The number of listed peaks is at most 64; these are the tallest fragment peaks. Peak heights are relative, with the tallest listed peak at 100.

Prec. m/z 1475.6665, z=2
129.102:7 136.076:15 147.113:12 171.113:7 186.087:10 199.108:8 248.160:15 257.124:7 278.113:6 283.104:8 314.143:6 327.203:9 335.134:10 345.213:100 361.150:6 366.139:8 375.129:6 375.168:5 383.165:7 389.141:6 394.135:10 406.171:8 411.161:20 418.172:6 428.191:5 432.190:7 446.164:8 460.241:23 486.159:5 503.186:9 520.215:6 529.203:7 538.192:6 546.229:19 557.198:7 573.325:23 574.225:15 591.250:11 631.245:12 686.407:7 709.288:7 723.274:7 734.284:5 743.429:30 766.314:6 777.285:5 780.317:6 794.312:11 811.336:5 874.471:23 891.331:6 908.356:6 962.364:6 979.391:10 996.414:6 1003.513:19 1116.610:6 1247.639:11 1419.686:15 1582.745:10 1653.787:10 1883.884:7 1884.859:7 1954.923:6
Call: AGQGNYGYNAATEAYGDMIEMGILDPTK (prob. 0.99)
Formula: C127H192N32O45S2
Backbone bonds with an ion: 20 of 27
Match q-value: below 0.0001
Protein match: Chaperonin GroEL (groEL, B4EXE2)
Organism: Proteus mirabilis
Measured neutral mass: 2949.318 Da
Labelled peaks: 129.102 is y1-H2O+, 136.076 is immonium Y, 147.113 is y1+, 171.113 is internal GI, 186.087 is internal GQ, 199.108 is internal PT, 248.160 is y2+, 257.124 is b3+, 278.113 is internal NY, 314.143 is b4+, 327.203 is y3-H2O+, 335.134 is internal GNY, 345.213 is y3+, 406.171 is internal GYNA, 411.161 is b5-NH3+, 428.191 is b5+, 460.241 is y4+, 573.325 is y5+, 574.225 is b6-NH3+, 591.250 is b6+, 631.245 is b7-NH3+, 686.407 is y6+, 743.429 is y7+, 794.312 is b8-NH3+, 811.336 is b8+, 874.471 is y8+, 908.356 is b9-NH3+, 979.391 is b10-NH3+, 996.414 is b10+, 1003.513 is y9+, 1247.639 is y11+, 1419.686 is y13+, 1582.745 is y14+, 1653.787 is y15+, 1883.884 is y17+, 1954.923 is y18+

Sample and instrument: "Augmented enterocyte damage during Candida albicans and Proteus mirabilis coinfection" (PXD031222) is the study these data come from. The study's record names Candida albicans and Proteus mirabilis HI4320. The sample: strain: HI4320; medium: KBM cell culture medium; treatment: none (unconditioned medium); time: 5 h. Cleaved with trypsin. Spectra from Q Exactive HF.